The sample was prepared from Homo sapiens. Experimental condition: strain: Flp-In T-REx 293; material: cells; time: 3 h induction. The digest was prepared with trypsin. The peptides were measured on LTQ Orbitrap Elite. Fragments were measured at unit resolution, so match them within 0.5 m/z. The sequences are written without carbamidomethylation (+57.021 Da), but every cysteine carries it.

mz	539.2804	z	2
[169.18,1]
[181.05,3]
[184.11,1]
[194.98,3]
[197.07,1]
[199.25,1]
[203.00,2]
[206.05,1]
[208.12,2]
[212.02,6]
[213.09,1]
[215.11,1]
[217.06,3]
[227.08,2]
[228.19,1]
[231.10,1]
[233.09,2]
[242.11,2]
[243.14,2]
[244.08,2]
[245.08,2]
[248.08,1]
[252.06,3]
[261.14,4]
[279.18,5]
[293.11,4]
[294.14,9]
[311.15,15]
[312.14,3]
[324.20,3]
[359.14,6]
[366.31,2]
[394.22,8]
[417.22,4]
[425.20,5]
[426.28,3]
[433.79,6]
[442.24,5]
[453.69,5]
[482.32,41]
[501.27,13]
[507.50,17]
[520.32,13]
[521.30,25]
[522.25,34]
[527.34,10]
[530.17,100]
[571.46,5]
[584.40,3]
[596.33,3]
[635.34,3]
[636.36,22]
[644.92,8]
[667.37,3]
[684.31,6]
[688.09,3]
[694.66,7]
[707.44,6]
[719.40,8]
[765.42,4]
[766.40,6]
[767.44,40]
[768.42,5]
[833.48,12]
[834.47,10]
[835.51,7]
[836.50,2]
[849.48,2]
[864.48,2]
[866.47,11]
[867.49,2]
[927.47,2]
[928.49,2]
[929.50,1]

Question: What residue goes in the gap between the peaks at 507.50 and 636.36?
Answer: Between the peaks lies a gap of 128.86, matching glutamate (E), for which the residue mass is 129.04.

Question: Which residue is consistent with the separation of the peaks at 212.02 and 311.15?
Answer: The separation is 99.13, consistent with valine (V) at residue mass 99.07.

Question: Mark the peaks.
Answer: 394.22: y3 +NEK[Label:2H(4)], 507.50: y4 +L, 636.36: y5 +E, 767.44: y6 +M, 866.47: y7 +V, 433.79: y7++, 482.32: y8++ +P, 212.02: b2 +NP, 311.15: b3 +V, 442.24: b4 +M, 684.31: b6 +EL, 927.47: b8 +NE, 849.48: y7-NH3, 293.11: b3-H2O, 294.14: b3-NH3, 425.20: b4-NH3, 667.37: b6-NH3, 530.17: prec-H2O++, 768.42: y6 13C, 867.49: y7 13C, 928.49: b8 13C

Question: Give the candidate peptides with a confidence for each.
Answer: NPVMELNEK[Label:2H(4)] (prob. 99%)

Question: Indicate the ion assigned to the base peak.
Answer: m/z 530.17 represents prec-H2O++, namely the whole peptide after loss of water.

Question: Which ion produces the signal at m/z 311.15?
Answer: You are looking at b3 at m/z 311.15, which corresponds to the first 3 residues (NPV), charge 1+.

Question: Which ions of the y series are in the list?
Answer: y3, y4, y5, y6, y7 and y8.